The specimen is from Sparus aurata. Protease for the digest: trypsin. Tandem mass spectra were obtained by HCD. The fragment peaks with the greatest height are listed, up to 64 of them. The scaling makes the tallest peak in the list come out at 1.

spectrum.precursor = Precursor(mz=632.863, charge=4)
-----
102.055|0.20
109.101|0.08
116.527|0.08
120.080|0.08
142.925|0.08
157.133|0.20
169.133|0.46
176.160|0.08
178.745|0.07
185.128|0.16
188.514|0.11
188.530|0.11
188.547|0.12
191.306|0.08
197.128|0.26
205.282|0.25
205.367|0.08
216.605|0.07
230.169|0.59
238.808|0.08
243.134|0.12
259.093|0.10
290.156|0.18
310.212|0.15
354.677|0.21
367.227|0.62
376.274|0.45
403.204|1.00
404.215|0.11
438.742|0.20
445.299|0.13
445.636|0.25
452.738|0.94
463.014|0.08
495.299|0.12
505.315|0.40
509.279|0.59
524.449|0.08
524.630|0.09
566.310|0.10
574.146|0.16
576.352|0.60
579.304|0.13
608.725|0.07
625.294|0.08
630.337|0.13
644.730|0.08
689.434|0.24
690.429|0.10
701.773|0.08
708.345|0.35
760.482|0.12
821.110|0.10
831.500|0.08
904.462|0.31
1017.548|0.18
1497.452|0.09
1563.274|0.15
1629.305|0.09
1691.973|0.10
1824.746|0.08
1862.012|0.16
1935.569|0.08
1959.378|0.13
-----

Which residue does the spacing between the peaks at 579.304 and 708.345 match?
gap=129.041; residue=glutamate (E); residue mass=129.043

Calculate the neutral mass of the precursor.
Take the m/z, subtract 1.00728, multiply what remains by 4, and you get 2527.423 Da.

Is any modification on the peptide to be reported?
Yes - a TMT 6/10/11-plex tag on the N-terminus and a TMT 6/10/11-plex tag on K19.

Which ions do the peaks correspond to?
y1 = 376.274; y2 = 505.315; y3 = 576.352; y4 = 689.434; y6 = 831.500; b1 = 367.227; b3 = 579.304; b3^2 = 290.156; b4 = 708.345; b4^2 = 354.677; b5^2 = 403.204; b6 = 904.462; b6^2 = 452.738; b7 = 1017.548; b7^2 = 509.279; b9^2 = 630.337; int. IA-CO = 157.133; int. PV-CO = 169.133; int. IA = 185.128; int. PV = 197.128; int. LE = 243.134; int. EE = 259.093; int. PVL = 310.212; Imm-E = 102.055; cleaved tag = 230.169; y4+i = 690.429

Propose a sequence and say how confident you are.
#1 [TMT6plex]-HPDEPVLLEEPVIAALAEK[TMT6plex] (99%)

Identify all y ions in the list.
y1, y2, y3, y4 and y6.

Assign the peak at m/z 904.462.
Ion: b6. m/z: 904.462. Corresponds to the first 6 residues (HPDEPV), charge 1+.

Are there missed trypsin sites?
No, none.

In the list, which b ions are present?
b1, b3, b4, b5, b6, b7 and b9.